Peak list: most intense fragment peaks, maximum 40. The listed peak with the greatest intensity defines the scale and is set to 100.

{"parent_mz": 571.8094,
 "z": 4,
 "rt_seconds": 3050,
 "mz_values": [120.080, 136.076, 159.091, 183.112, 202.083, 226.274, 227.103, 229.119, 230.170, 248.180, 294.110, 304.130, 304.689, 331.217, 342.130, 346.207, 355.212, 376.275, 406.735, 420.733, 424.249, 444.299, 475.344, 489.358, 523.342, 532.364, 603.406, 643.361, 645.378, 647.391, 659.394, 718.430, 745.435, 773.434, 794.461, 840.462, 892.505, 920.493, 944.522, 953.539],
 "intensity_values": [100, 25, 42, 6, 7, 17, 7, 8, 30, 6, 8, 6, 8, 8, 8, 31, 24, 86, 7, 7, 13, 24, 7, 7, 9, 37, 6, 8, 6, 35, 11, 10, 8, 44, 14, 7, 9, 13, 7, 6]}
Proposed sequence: (tmt)-GHLATMLNSWPEDNIK(tmt)
P(correct): 0.99
PTMs: a TMT 6/10/11-plex tag on the N-terminus and a TMT 6/10/11-plex tag on K16 | Formula: C96[13C]8H164N24[15N]2O29S | Matched intensity: 41% | Bond coverage: 10 of 15 | Protein: NADP-dependent malic enzyme, mitochondrial (ME3, Q16798) | Taxon: Homo sapiens | Observed mass: 2283.208 Da | Order not shown by the fragments: G1-H2, L3-A4, N8-W10, P11-E12
Ions assigned:
376.275 → y_1 +K(tmt)
489.358 → y_2 +I
603.406 → y_3 +N
718.430 → y_4 +D
944.522 → y_6 +PE
424.249 → b_2 +(tmt)-GH
304.689 → b_4++ +LA
355.212 → b_5++ +T
840.462 → b_6 +M
420.733 → b_6++
953.539 → b_7 +L
346.207 → b_5-H2O++
304.130 → int. ATM
342.130 → int. PED
159.091 → immonium W
230.170 → cleaved tag

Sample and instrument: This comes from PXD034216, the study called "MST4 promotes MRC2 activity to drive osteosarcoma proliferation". The sample was obtained from Homo sapiens. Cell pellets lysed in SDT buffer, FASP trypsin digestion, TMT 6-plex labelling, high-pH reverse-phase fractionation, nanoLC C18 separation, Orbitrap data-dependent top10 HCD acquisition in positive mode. The sample: strain: SaOS-2; material: osteosarcoma cells; tmt mix: MST4 overexpression and empty vector control, three replicates each. The protease here was trypsin. Fragmentation by HCD; spectra measured on Orbitrap Fusion.